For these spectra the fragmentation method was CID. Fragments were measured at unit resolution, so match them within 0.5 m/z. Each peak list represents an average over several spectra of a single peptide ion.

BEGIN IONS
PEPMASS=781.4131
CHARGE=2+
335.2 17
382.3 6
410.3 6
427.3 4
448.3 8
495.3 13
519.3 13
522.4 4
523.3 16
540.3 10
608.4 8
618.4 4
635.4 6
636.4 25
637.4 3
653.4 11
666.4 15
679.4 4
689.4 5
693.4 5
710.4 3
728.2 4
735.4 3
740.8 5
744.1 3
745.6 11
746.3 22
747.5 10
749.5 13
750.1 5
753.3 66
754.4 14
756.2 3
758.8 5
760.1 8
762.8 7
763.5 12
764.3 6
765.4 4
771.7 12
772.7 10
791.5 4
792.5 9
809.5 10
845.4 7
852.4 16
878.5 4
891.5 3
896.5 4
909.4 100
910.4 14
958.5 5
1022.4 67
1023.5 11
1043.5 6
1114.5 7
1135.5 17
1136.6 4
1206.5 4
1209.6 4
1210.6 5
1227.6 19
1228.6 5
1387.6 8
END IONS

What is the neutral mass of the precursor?
1560.812 Da, calculated as (m/z − 1.00728) × 2.

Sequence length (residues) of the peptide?
Its length is 15 residues.

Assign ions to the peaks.
| m/z | ion |
|---|---|
| 335.2 | y2+ |
| 448.3 | y3+ |
| 519.3 | y4+ |
| 666.4 | y5+ |
| 753.3 | y6+ |
| 852.4 | y7+ |
| 909.4 | y8+ |
| 1022.4 | y9+ |
| 1135.5 | y10+ |
| 427.3 | b5+ |
| 540.3 | b6+ |
| 653.4 | b7+ |
| 710.4 | b8+ |
| 809.5 | b9+ |
| 896.5 | b10+ |
| 1043.5 | b11+ |
| 1114.5 | b12+ |
| 1227.6 | b13+ |
| 1387.6 | b14+ |
| 735.4 | y6-H2O+ |
| 891.5 | y8-H2O+ |
| 410.3 | b5-NH3+ |
| 522.4 | b6-H2O+ |
| 523.3 | b6-NH3+ |
| 635.4 | b7-H2O+ |
| 636.4 | b7-NH3+ |
| 693.4 | b8-NH3+ |
| 791.5 | b9-H2O+ |
| 792.5 | b9-NH3+ |
| 878.5 | b10-H2O+ |
| 1209.6 | b13-H2O+ |
| 1210.6 | b13-NH3+ |
| 637.4 | b7-NH3+ 13C |
| 754.4 | y6+ 13C |
| 910.4 | y8+ 13C |
| 1023.5 | y9+ 13C |
| 1136.6 | y10+ 13C |
| 1228.6 | b13+ 13C |

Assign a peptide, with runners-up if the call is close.
LGANAILGVSM(+15.99)AIC(+57.02)R, probability 99%

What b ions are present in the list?
b5, b6, b7, b8, b9, b10, b11, b12, b13 and b14.